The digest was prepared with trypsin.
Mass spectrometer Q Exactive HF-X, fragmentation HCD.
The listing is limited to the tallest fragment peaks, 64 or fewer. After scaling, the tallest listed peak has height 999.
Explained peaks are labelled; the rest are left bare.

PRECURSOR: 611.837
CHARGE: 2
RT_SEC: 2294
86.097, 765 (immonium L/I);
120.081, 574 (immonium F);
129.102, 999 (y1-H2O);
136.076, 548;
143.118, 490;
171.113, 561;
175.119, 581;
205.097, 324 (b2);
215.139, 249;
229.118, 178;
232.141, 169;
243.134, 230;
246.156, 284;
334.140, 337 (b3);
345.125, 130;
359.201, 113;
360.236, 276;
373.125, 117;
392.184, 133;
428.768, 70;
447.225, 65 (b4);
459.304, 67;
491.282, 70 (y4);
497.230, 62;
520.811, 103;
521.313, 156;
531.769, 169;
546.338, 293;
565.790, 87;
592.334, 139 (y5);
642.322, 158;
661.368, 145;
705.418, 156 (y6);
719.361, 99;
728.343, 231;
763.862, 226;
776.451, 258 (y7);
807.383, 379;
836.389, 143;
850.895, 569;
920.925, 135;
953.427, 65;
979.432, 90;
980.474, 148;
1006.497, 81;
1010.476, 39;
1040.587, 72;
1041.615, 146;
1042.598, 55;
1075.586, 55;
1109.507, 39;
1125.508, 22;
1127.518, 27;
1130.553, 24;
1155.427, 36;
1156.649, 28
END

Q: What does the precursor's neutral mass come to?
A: The calculation (m/z − 1.00728) × 2 returns 1221.659 Da.

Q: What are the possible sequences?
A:
#1 FGELALTKESK (prob. 99%)

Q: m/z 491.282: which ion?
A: m/z 491.282 is y4: the last 4 residues (KESK), charge 1+.

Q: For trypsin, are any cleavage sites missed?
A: missed=1; after K8.